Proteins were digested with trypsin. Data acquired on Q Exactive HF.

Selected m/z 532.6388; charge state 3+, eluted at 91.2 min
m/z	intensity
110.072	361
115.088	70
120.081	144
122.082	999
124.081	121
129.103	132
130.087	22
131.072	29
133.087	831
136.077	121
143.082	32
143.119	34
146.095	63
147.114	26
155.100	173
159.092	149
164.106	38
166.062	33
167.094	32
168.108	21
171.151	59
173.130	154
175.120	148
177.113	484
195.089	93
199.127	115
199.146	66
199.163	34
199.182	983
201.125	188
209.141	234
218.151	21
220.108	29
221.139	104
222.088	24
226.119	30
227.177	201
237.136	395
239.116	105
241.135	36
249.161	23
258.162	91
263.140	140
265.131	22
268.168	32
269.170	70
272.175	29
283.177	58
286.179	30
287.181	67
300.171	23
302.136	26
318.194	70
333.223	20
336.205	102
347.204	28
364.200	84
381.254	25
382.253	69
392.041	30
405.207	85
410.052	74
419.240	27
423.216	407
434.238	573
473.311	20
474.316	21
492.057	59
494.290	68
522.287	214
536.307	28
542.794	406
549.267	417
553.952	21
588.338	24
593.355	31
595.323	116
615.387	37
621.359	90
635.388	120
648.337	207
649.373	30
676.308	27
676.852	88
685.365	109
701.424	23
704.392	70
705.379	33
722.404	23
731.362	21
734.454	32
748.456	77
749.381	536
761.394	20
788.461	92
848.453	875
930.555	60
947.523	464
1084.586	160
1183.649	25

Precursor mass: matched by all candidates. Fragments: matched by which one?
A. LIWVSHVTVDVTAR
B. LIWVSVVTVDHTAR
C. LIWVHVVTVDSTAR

C

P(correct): 99%
Annotation:
H immonium 110.072
W immonium 159.092
int. VV-CO 171.151
int. VT-CO 173.130
y1+ 175.120
int. VV 199.146
a2+ 199.182
int. VT 201.125
int. VH-CO 209.141
b2+ 227.177
int. VH 237.136
int. IW-CO 272.175
int. IW 300.171
int. VDS 302.136
int. VHV 336.205
y3+ 347.204
int. WVH 423.216
y4+ 434.238
int. WVHV 522.287
y10++ 542.794
y5+ 549.267
y6+ 648.337
y12-NH3++ 676.852
y12++ 685.365
b6+ 748.456
y7+ 749.381
y8+ 848.453
b8-H2O+ 930.555
y9+ 947.523
y10+ 1084.586
y11+ 1183.649